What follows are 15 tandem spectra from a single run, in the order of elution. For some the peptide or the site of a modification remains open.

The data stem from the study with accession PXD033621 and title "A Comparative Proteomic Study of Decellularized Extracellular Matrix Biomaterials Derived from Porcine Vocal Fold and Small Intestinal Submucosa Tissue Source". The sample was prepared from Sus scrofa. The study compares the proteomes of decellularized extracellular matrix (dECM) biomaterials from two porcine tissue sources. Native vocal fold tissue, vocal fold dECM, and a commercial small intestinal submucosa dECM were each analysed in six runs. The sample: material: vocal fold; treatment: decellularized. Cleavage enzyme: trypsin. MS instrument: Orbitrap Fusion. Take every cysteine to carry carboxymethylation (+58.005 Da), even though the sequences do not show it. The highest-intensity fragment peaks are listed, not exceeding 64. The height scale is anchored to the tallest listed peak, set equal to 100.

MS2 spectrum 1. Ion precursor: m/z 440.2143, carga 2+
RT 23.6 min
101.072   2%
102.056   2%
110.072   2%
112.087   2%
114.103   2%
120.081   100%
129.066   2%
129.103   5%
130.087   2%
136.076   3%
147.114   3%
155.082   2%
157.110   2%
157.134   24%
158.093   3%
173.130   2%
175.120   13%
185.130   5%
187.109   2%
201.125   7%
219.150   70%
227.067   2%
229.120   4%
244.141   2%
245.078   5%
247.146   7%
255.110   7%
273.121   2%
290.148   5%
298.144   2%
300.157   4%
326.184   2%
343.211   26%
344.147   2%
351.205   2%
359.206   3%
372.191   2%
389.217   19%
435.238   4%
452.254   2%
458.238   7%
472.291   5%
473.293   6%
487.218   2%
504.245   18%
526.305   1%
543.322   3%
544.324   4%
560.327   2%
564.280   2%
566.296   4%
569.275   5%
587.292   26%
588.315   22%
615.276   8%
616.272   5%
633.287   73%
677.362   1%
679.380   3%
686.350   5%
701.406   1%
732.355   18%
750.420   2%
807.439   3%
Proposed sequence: FVEDVS(+27.99)R (0.90)
Elemental formula: C38H58N10O14
Mass error: +0.7 ppm
Stretches of unproven order: none
Identified fragments:
  175.120 y_1 +R
  290.148 y_2 +S(+27.99)
  389.217 y_3 +V
  504.245 y_4 +D
  633.287 y_5 +E
  732.355 y_6 +V
  247.146 b_2 +FV
  157.110 y_1-H2O
  158.093 y_1-NH3
  273.121 y_2-NH3
  372.191 y_3-NH3
  487.218 y_4-NH3
  615.276 y_5-H2O
  219.150 a_2
  201.125 int. VE-CO
  227.067 int. ED-H2O
  229.120 int. VE
  245.078 int. ED
  344.147 int. VED
  102.056 immonium E
  112.087 immonium R-NH3
  120.081 immonium F

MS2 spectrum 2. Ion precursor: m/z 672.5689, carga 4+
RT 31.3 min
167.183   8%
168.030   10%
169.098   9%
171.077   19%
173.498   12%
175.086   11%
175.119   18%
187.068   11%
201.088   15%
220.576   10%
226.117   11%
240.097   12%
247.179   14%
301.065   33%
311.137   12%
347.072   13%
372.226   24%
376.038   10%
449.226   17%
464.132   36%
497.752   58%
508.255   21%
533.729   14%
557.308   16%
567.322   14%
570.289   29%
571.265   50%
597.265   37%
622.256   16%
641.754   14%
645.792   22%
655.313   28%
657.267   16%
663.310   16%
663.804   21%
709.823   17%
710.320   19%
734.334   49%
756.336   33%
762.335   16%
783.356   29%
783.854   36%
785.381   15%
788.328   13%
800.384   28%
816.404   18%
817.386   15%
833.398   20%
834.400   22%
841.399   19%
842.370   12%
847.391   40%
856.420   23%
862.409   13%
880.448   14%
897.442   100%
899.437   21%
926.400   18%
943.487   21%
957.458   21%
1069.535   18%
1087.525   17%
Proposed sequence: GAP(+15.99)GDRGEP(+15.99)GPP(+15.99)GPAGFAGPPGADGQPGAK (0.35)
Identified fragments:
  372.226 y_4
  557.308 y_6 +GQ
  800.384 y_9 +GAD
  897.442 y_10 +P
  449.226 y_10++
  497.752 y_11++ +P
  756.336 b_8
  926.400 b_10 +P(+15.99)G
  597.265 b_13++ +PP(+15.99)G
  645.792 b_14++ +P
  709.823 b_16++ +AG
  783.356 b_17++ +F
  847.391 b_19++ +AG
  655.313 y_7-NH3
  957.458 y_22-H2O++
  710.320 b_16++ M+1
  783.854 b_17++ M+1

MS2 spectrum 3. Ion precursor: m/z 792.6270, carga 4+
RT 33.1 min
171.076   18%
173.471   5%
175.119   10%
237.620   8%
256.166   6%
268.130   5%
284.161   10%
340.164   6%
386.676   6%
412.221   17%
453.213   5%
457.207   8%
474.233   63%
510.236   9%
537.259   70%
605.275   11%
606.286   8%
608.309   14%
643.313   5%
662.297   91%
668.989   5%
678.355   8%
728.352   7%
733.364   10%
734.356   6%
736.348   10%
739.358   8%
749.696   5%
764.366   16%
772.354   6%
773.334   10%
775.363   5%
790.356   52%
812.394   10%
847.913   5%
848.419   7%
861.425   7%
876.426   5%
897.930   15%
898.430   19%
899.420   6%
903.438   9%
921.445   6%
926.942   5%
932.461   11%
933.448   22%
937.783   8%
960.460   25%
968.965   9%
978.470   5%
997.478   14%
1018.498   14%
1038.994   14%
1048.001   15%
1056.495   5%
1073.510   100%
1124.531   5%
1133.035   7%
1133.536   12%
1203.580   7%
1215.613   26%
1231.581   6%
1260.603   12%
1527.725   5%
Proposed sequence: GGAGPP(+15.99)GPEGGKGPAGPP(+15.99)GPP(+15.99)GAAGTP(+15.99)GLQGMP(+15.99)GER (0.60) or GGAGPP(+15.99)GPEGGKGPAGP(+15.99)P(+15.99)GPPGAAGTP(+15.99)GLQGMP(+15.99)GER (0.10)
The peaks do not settle the modification site.
Identified fragments (best match):
  175.119 y_1 +R
  474.233 y_4 +P(+15.99)GE
  237.620 y_4++
  605.275 y_5 +M
  662.297 y_6 +G
  790.356 y_7 +Q
  903.438 y_8 +L
  960.460 y_9 +G
  1073.510 y_10 +P(+15.99)
  537.259 y_10++
  1231.581 y_12 +GT
  340.164 b_5
  453.213 b_6 +P(+15.99)
  510.236 b_7 +G
  978.470 b_12
  1203.580 b_15 +GPA
  1260.603 b_16 +G
  1527.725 b_19 +PP(+15.99)G
  764.366 b_19++
  897.930 b_22++ +PP(+15.99)G
  933.448 b_23++ +A
  968.965 b_24++ +A
  997.478 b_25++ +G
  1048.001 b_26++ +T
  1133.035 b_28++ +P(+15.99)G
  457.207 y_4-NH3
  773.334 y_7-NH3
  386.676 y_7-H2O++
  1038.994 b_26-H2O++
  1124.531 b_28-NH3++
  171.076 int. P(+15.99)G
  268.130 int. GPP(+15.99)
  284.161 int. P(+15.99)GL
  412.221 int. P(+15.99)GLQ
  898.430 b_22++ M+1
  1133.536 b_28++ M+1

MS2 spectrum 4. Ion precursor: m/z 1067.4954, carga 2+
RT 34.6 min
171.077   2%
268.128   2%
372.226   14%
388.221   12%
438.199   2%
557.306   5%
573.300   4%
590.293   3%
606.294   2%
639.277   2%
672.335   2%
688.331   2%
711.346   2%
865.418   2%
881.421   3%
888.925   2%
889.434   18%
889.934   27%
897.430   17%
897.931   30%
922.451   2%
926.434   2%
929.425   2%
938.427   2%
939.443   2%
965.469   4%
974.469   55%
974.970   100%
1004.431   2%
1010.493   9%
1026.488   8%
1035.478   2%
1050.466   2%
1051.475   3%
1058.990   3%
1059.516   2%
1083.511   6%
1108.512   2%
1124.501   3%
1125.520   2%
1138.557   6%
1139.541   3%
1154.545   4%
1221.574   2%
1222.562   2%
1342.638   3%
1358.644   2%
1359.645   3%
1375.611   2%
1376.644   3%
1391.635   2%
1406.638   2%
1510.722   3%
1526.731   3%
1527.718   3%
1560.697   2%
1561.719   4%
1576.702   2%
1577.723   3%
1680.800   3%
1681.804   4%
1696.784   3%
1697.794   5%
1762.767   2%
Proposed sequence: GEPGPP(+15.99)GPAGFAGPP(+15.99)GADGQP(+15.99)GAK (0.55) or GEP(+15.99)GPPGPAGFAGPP(+15.99)GADGQP(+15.99)GAK (0.10) or GEPGPP(+15.99)GPAGFAGP(+15.99)P(+15.99)GADGQPGAK (0.05)
The peaks do not settle the modification site.
Identified fragments (best match):
  388.221 y_4
  573.300 y_6 +GQ
  688.331 y_7 +D
  929.425 y_10 +P(+15.99)GA
  1026.488 y_11 +P
  1083.511 y_12 +G
  1154.545 y_13 +A
  1358.644 y_15 +GF
  1526.731 y_17 +PA
  1696.784 y_19 +P(+15.99)G
  897.430 y_20++ +P
  974.469 y_22++ +PG
  438.199 b_5
  1051.475 b_12
  1108.512 b_13 +G
  1561.719 b_18
  888.925 y_20-NH3++
  965.469 y_22-H2O++
  1058.990 precursor-NH3++
  268.128 int. GPP(+15.99)
  897.931 y_20++ M+1
  974.970 y_22++ M+1
  1359.645 y_15 M+1
  1697.794 y_19 M+1

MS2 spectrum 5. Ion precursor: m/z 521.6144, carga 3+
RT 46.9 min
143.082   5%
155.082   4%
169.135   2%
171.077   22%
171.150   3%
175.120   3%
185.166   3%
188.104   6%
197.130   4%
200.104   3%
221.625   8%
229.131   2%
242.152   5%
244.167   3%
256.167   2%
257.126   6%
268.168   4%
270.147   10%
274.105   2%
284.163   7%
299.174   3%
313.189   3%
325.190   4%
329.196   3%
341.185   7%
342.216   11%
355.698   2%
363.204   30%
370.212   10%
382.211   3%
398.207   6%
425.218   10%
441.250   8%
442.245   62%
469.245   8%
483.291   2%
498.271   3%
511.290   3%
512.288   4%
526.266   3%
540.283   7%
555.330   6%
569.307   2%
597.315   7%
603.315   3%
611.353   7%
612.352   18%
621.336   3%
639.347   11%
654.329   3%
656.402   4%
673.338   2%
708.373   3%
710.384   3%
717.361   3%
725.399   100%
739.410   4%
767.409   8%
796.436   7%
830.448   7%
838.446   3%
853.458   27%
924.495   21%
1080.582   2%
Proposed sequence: GAAGLP(+15.99)GVAGAP(+15.99)GLP(+15.99)GPR (0.90)
Elemental formula: C67H111N21O22
Mass error: +0.1 ppm
Stretches of unproven order: G1-A3, G16-P17
Identified fragments:
  175.120 y_1 +R
  329.196 y_3 +GP
  442.245 y_4 +P(+15.99)
  221.625 y_4++
  555.330 y_5 +L
  612.352 y_6 +G
  725.399 y_7 +P(+15.99)
  363.204 y_7++
  796.436 y_8 +A
  853.458 y_9 +G
  924.495 y_10 +A
  512.288 y_11++ +V
  1080.582 y_12 +G
  597.315 y_13++ +P(+15.99)
  200.104 b_3 +GAA
  257.126 b_4 +G
  370.212 b_5 +L
  540.283 b_7 +P(+15.99)G
  639.347 b_8 +V
  710.384 b_9 +A
  767.409 b_10 +G
  838.446 b_11 +A
  425.218 y_4-NH3
  708.373 y_7-NH3
  621.336 b_8-H2O
  229.131 a_4
  342.216 a_5
  611.353 a_8
  739.410 a_10
  143.082 int. AA
  155.082 int. GP
  171.077 int. P(+15.99)G
  242.152 int. AGL
  270.147 int. P(+15.99)GV
  284.163 int. GLP(+15.99)
  299.174 int. VAGA
  313.189 int. AAGL
  341.185 int. GLP(+15.99)G
  398.207 int. P(+15.99)GVAG
  469.245 int. P(+15.99)GVAGA

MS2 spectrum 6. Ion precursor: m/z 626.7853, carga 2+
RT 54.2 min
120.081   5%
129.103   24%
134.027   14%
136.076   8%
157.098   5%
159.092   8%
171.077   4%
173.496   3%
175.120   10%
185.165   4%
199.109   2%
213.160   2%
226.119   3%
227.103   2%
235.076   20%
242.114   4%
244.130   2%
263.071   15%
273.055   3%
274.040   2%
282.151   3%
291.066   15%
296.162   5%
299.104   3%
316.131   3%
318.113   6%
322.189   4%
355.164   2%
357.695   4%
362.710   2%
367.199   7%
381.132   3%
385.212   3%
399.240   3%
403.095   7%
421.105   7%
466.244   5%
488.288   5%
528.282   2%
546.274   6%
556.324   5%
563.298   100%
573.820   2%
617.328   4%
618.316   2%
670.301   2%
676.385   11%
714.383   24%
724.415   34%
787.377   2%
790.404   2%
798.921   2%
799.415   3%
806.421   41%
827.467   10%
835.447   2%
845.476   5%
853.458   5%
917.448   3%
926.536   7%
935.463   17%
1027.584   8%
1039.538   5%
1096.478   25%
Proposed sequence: no reliable match

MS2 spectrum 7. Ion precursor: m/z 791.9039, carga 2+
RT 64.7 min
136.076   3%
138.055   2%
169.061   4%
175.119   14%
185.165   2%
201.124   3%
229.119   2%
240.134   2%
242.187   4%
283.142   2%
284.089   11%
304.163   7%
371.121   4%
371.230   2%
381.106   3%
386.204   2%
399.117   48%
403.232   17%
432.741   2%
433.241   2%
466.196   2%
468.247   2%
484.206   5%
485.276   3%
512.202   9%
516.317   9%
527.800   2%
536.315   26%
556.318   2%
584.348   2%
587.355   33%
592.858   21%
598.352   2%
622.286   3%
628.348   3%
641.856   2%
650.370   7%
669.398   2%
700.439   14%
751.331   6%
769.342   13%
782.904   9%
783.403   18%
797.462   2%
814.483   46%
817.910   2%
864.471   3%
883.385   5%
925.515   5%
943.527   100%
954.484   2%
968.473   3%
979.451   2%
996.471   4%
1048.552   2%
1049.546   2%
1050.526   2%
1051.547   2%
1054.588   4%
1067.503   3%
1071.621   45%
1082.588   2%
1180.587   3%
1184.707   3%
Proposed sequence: AN(-17.03)DDLKENIAIVER (0.75)
Identified fragments:
  175.119 y_1 +R
  304.163 y_2 +E
  403.232 y_3 +V
  516.317 y_4 +I
  587.355 y_5 +A
  700.439 y_6 +I
  814.483 y_7 +N
  943.527 y_8 +E
  1071.621 y_9 +K
  536.315 y_9++
  1184.707 y_10 +L
  592.858 y_10++
  650.370 y_11++ +D
  169.061 b_2 +AN(-17.03)
  284.089 b_3 +D
  399.117 b_4 +D
  512.202 b_5 +L
  769.342 b_7 +KE
  883.385 b_8 +N
  996.471 b_9 +I
  1067.503 b_10 +A
  1180.587 b_11 +I
  386.204 y_3-NH3
  797.462 y_7-NH3
  925.515 y_8-H2O
  1054.588 y_9-NH3
  527.800 y_9-NH3++
  584.348 y_10-NH3++
  641.856 y_11-NH3++
  381.106 b_4-H2O
  622.286 b_6-H2O
  751.331 b_7-H2O
  979.451 b_9-NH3
  371.121 a_4
  484.206 a_5
  968.473 a_9
  782.904 precursor-H2O++
  783.403 precursor-NH3++
  201.124 int. DL-CO
  229.119 int. DL
  242.187 int. LK
  371.230 int. LKE
  485.276 int. LKEN

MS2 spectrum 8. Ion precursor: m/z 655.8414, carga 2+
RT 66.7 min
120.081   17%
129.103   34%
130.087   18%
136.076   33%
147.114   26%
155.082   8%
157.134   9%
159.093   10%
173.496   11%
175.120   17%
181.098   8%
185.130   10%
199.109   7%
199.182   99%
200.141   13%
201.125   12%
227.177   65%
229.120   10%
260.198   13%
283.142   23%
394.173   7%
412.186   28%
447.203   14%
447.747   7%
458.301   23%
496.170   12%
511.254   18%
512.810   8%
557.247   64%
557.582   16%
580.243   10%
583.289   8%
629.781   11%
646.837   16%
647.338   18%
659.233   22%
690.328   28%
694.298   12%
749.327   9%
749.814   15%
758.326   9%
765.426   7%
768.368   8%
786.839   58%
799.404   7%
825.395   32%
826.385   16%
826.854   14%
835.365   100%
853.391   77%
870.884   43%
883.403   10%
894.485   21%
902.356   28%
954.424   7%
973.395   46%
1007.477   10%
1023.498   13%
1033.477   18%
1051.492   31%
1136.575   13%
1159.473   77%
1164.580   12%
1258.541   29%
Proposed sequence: (+27.99)-RFDVSGYPTLK (0.30) or (+27.99)-RFDVSGYPTIK (0.30)
The I/L forms fit the peaks equally well.
Identified fragments (best match):
  147.114 y_1 +K
  260.198 y_2 +L
  458.301 y_4 +PT
  765.426 y_7 +SGY
  447.203 b_3 +(+27.99)-RFD
  690.328 b_6 +VSG
  853.391 b_7 +Y
  1051.492 b_9 +PT
  1164.580 b_10 +L
  129.103 y_1-H2O
  130.087 y_1-NH3
  1033.477 b_9-H2O
  825.395 a_7
  1023.498 a_9
  646.837 precursor-H2O++
  647.338 precursor-NH3++
  120.081 immonium F
  136.076 immonium Y

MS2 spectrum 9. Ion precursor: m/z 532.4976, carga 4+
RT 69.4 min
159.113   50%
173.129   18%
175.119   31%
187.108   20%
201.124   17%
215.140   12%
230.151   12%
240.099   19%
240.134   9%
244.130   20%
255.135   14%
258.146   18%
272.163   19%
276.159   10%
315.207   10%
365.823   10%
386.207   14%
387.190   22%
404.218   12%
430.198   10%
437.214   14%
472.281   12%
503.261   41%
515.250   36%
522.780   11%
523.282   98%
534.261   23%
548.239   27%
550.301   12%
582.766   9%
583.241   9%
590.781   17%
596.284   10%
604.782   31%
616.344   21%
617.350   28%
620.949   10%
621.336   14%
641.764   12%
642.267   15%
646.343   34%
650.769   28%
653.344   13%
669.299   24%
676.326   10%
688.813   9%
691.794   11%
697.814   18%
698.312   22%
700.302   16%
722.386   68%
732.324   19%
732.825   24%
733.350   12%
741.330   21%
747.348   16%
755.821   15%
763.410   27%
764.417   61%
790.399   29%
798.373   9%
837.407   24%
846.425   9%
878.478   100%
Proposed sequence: TKLEQQVDDLEGSLEQEK and a calcium ion in place of two protons (+37.947 Da), position not fixed by the fragments (0.90)
Identified fragments:
  276.159 y_2 +EK
  404.218 y_3 +Q
  646.343 y_5 +LE
  790.399 y_7 +GS
  650.769 y_11++
  700.302 y_12++ +V
  230.151 b_2 +TK
  472.281 b_4 +LE
  548.239 b_9++
  604.782 b_10++ +L
  669.299 b_11++ +E
  697.814 b_12++ +G
  741.330 b_13++ +S
  258.146 y_2-H2O
  386.207 y_3-H2O
  387.190 y_3-NH3
  515.250 y_4-H2O
  641.764 y_11-H2O++
  691.794 y_12-NH3++
  755.821 y_13-NH3++
  688.813 b_12-H2O++
  732.324 b_13-H2O++
  642.267 y_11-H2O++ M+1
  698.312 b_12++ M+1
  732.825 b_13-H2O++ M+1

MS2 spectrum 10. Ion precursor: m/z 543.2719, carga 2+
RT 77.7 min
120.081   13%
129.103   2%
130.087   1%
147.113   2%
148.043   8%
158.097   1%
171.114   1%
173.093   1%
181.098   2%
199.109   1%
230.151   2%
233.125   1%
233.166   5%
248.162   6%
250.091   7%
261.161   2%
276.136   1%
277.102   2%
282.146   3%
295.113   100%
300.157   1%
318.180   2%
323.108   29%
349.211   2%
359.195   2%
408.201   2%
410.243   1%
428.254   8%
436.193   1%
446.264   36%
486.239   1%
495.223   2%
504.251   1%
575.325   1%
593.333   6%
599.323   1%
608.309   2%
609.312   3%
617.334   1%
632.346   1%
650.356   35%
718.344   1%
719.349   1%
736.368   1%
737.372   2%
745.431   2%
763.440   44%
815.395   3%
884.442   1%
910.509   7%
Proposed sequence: (+27.99)-M(+15.99)FLGFPTTK (0.90)
Elemental formula: C51H76N10O14S
Mass error: +2.7 ppm
Stretches of unproven order: none
Identified fragments:
  147.113 y_1 +K
  248.162 y_2 +T
  349.211 y_3 +T
  446.264 y_4 +P
  593.333 y_5 +F
  650.356 y_6 +G
  763.440 y_7 +L
  910.509 y_8 +F
  323.108 b_2 +(+27.99)-M(+15.99)F
  436.193 b_3 +L
  129.103 y_1-H2O
  130.087 y_1-NH3
  230.151 y_2-H2O
  428.254 y_4-H2O
  575.325 y_5-H2O
  632.346 y_6-H2O
  745.431 y_7-H2O
  148.043 a_1
  295.113 a_2
  408.201 a_3
  171.114 int. LG
  181.098 int. PT-H2O
  199.109 int. PT
  233.166 int. FL-CO
  261.161 int. FL
  282.146 int. PTT-H2O
  300.157 int. PTT
  120.081 immonium F

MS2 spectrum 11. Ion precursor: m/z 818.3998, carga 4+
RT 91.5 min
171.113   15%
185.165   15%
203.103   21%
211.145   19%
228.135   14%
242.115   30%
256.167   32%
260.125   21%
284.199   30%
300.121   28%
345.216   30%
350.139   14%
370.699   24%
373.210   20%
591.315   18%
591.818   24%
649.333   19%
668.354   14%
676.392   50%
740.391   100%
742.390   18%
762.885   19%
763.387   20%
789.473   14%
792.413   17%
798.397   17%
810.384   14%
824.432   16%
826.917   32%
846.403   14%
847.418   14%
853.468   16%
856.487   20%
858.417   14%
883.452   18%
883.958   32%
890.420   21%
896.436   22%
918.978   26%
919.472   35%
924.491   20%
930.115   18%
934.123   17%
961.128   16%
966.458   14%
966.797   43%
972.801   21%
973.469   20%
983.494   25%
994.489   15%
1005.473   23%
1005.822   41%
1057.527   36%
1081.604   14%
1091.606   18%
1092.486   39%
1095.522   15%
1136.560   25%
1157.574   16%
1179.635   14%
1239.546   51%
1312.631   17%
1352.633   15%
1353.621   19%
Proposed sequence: VGVVQYSHEGTFEAIQLDDERIDSLSSFK picked at isotope +1 (0.30) or VGVVQ(+0.98)YSHEGTFEAIQLDDERIDSLSSFK (0.15) or VGVVQYSHEGTFEAIQ(+0.98)LDDERIDSLSSFK (0.10)
Identified fragments (best match):
  668.354 y_6
  591.315 y_10++
  762.885 y_13++ +LDD
  826.917 y_14++ +Q
  883.452 y_15++ +I
  918.978 y_16++ +A
  983.494 y_17++ +E
  846.403 y_22+++
  1312.631 y_23++ +S
  1005.473 y_26+++ +VQY
  1057.527 y_28+++ +GV
  256.167 b_3 +VGV
  1157.574 b_11
  591.818 y_10++ M+1
  763.387 y_13++ M+1
  883.958 y_15++ M+1
  919.472 y_16++ M+1

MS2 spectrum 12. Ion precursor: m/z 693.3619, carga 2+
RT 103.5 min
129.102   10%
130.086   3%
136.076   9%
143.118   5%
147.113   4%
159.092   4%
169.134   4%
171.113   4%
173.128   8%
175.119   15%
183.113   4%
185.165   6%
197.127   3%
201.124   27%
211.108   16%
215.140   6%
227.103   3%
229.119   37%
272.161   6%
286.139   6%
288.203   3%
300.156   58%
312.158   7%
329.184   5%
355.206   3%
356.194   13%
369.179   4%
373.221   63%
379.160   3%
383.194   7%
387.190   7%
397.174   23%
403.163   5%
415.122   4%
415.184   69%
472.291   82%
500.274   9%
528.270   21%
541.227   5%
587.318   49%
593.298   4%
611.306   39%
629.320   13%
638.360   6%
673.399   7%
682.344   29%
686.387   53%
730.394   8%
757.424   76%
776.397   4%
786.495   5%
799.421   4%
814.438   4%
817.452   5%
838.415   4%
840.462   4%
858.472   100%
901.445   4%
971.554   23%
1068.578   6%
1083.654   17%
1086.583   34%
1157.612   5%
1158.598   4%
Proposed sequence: (+27.99)-SLADLTAVDVPTR (0.85)
Elemental formula: C59H100N16O22
Mass error: -7.6 ppm
Stretches of unproven order: S1-L2, P11-T12
Identified fragments:
  175.119 y_1 +R
  373.221 y_3 +PT
  472.291 y_4 +V
  587.318 y_5 +D
  686.387 y_6 +V
  757.424 y_7 +A
  858.472 y_8 +T
  971.554 y_9 +L
  1086.583 y_10 +D
  1157.612 y_11 +A
  229.119 b_2 +(+27.99)-SL
  300.156 b_3 +A
  415.184 b_4 +D
  528.270 b_5 +L
  629.320 b_6 +T
  799.421 b_8 +AV
  355.206 y_3-H2O
  356.194 y_3-NH3
  840.462 y_8-H2O
  1068.578 y_10-H2O
  211.108 b_2-H2O
  397.174 b_4-H2O
  611.306 b_6-H2O
  682.344 b_7-H2O
  201.124 a_2
  272.161 a_3
  387.190 a_4
  500.274 a_5
  143.118 int. AV-CO
  171.113 int. AV
  215.140 int. LT
  286.139 int. AVD
  312.158 int. DVP

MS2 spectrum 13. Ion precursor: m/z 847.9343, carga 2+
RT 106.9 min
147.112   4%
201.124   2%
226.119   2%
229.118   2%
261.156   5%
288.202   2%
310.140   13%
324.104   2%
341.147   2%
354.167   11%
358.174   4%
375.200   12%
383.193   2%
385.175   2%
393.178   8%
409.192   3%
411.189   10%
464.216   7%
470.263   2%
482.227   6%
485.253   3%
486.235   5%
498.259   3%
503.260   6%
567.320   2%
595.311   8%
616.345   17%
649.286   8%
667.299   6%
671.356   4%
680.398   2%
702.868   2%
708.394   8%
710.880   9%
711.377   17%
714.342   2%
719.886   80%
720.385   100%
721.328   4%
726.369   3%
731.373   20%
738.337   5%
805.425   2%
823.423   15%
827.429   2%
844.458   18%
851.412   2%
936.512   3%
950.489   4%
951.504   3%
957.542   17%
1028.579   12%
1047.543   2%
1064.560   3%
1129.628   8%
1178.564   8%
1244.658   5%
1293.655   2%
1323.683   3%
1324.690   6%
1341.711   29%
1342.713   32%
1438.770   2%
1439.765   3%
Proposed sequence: (+27.99)-DLPPDTALLDLQNNK (0.90)
Elemental formula: C73H119N19O27
Mass error: +1.0 ppm
Stretches of unproven order: D1-L2
Identified fragments:
  147.112 y_1 +K
  261.156 y_2 +N
  375.200 y_3 +N
  503.260 y_4 +Q
  616.345 y_5 +L
  731.373 y_6 +D
  844.458 y_7 +L
  957.542 y_8 +L
  1028.579 y_9 +A
  1129.628 y_10 +T
  1244.658 y_11 +D
  1341.711 y_12 +P
  671.356 y_12++
  1438.770 y_13 +P
  719.886 y_13++
  354.167 b_3 +(+27.99)-DLP
  667.299 b_6 +PDT
  738.337 b_7 +A
  851.412 b_8 +L
  358.174 y_3-NH3
  485.253 y_4-H2O
  486.235 y_4-NH3
  714.342 y_6-NH3
  827.429 y_7-NH3
  1324.690 y_12-NH3
  710.880 y_13-H2O++
  711.377 y_13-NH3++
  649.286 b_6-H2O
  229.118 a_2
  823.423 a_8
  310.140 int. PPD
  385.175 int. PDTA
  411.189 int. PPDT
  470.263 int. LDLQ
  482.227 int. PPDTA
  498.259 int. PDTAL
  595.311 int. PPDTAL
  720.385 y_13++ M+1
  1342.713 y_12 M+1
  1439.765 y_13 M+1

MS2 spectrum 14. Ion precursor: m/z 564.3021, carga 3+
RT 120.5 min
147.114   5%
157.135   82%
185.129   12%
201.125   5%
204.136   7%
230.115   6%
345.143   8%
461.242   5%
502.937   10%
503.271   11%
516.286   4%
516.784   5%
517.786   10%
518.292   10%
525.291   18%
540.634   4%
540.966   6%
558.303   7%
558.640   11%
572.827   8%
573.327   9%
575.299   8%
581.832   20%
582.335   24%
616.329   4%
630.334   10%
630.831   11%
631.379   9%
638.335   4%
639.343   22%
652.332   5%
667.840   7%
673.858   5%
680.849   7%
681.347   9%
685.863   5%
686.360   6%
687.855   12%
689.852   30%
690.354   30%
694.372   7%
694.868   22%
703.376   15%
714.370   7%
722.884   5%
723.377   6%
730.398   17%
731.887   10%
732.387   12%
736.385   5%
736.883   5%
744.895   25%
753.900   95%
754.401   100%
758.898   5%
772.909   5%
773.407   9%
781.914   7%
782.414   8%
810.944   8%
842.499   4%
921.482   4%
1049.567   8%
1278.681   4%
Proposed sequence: none found

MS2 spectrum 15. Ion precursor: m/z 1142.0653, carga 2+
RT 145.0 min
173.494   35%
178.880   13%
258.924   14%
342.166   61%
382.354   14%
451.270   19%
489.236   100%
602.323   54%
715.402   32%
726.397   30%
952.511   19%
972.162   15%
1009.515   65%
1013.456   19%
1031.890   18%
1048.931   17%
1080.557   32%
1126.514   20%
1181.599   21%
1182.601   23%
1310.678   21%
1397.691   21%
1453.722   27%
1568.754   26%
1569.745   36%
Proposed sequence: (+27.99)-DVVFLIDGSQTAGPEFQYIR (0.90)
Elemental formula: C104H155N25O33
Mass error: -2.6 ppm
Stretches of unproven order: D1-V3, G8-Q10, G13-E15, F16-Q17, Y18-R20
Identified fragments:
  451.270 y_3 +YIR
  726.397 y_5 +FQ
  1009.515 y_8 +GPE
  1080.557 y_9 +A
  1181.599 y_10 +T
  1453.722 y_13 +GSQ
  1568.754 y_14 +D
  342.166 b_3 +(+27.99)-DVV
  489.236 b_4 +F
  602.323 b_5 +L
  715.402 b_6 +I
  1182.601 y_10 M+1
  1569.745 y_14 M+1